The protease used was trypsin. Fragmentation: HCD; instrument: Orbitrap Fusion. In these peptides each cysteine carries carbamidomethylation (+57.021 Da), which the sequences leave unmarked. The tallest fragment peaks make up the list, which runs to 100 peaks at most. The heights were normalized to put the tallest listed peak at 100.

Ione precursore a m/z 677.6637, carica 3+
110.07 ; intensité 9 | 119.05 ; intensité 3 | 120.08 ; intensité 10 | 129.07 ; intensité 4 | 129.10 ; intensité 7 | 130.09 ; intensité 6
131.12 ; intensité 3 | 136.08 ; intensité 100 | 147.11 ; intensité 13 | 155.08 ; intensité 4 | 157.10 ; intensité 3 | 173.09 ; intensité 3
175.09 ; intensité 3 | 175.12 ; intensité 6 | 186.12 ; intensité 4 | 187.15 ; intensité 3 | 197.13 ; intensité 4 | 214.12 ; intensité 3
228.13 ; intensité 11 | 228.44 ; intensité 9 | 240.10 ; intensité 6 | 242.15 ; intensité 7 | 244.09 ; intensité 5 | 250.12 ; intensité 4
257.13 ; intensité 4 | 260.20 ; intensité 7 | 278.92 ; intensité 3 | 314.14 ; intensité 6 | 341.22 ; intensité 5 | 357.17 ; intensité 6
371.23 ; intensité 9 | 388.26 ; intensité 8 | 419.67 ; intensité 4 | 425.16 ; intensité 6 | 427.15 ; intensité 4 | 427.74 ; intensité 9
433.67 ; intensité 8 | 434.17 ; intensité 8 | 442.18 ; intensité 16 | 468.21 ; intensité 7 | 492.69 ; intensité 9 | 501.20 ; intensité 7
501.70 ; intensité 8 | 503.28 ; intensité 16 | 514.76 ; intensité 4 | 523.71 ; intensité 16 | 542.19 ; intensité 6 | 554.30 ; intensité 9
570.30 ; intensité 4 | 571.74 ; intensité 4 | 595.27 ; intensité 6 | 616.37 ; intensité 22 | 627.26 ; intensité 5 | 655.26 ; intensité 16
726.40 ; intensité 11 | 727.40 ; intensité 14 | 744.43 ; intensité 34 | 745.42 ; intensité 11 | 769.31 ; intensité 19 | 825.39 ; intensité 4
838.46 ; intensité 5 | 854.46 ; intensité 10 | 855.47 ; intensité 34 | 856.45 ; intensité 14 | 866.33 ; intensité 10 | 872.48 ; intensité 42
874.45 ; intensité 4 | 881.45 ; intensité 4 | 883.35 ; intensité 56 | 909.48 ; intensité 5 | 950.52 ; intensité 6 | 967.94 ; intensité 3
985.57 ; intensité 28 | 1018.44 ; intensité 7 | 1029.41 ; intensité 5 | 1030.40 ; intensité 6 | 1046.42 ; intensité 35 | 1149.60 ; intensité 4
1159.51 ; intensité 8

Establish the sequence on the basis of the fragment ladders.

The precursor ion (m/z 677.6637, charge 3+) has a neutral mass of 2029.969 Da.

Start at 19.018 (water plus a proton) and follow the y series from the C-terminus:
y1 147.11: +128.09 = K
y2 260.20: +113.09 = L/I
y3 388.26: +128.06 = Q
y4 503.28: +115.02 = D
y5 616.37: +113.09 = L/I
y6 744.43: +128.06 = Q
y7 872.48: +128.05 = Q
y8 985.57: +113.09 = L/I
Final y -> MH+: 1045.41 = unidentified residues

b ladder, starting at 1.007 for a proton, read from the N-terminus:
b(n) 427.15: +426.14 = unidentified residues
b(n) 542.19: +115.04 = D
b(n) 655.26: +113.07 = L/I
b(n) 769.31: +114.05 = N
b(n) 883.35: +114.04 = N
b(n) 1046.42: +163.07 = Y
b(n) 1159.51: +113.09 = L/I

The steps fix <gap 426.14>DLNNYLQQLDQLK, where a mass stands for residues that they leave open. L = Leu or Ile.

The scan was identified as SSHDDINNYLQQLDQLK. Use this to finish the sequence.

SSHD accounts for the 426.14 gap (calc. 426.150).
Peptide mass: 2029.970 Da (calculated).

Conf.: near certain, 99%
Explained peaks: 110.07 imm H, 129.10 y1-H2O, 130.09 y1-NH3, 136.08 imm Y, 147.11 y1, 228.13 internal IN, 242.15 internal LQ, 244.09 internal DQ, 257.13 internal QQ, 260.20 y2, 357.17 internal QLD, 371.23 y3-NH3, 388.26 y3, 427.15 b4, 427.74 y7-H2O^2+, 433.67 b8-NH3^2+, 434.17 b8-NH3^2+ iso1, 442.18 b8^2+, 503.28 y4, 523.71 b9^2+, 542.19 b5, 571.74 b10-NH3^2+, 616.37 y5, 655.26 b6, 726.40 y6-H2O, 727.40 y6-NH3, 744.43 y6, 769.31 b7, 854.46 y7-H2O, 855.47 y7-NH3, 866.33 b8-NH3, 872.48 y7, 883.35 b8, 985.57 y8, 1029.41 b9-NH3, 1046.42 b9, 1159.51 b10